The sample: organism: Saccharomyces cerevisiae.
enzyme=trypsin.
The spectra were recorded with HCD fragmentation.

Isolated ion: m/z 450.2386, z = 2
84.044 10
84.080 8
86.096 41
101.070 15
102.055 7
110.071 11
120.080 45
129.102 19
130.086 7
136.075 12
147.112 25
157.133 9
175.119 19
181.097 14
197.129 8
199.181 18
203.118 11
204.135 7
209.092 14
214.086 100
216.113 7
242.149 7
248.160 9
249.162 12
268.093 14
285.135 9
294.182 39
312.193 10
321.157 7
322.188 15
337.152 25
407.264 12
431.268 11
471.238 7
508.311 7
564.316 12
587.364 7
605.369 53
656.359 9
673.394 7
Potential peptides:
  FM(+15.99)PTLFK | 99%
Modified residues: oxidation on M2 | Formula: C44H66N8O10S | Monoisotopic mass: 898.4623 Da | Precursor mass error: +0.4 ppm | Explained intensity: 39% | Bond coverage: 5 of 6 | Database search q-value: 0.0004 | Precursor neutral mass: 898.463 Da | Order not fixed by the main ion series: F1-M2
Interpreted peaks: 147.112 is y1, 294.182 is y2, 407.264 is y3, 508.311 is y4, 605.369 is y5, 129.102 is y1-H2O, 130.086 is y1-NH3, 312.193 is int(PTL), 84.080 is immonium K-NH3, 86.096 is immonium L/I, 120.080 is immonium F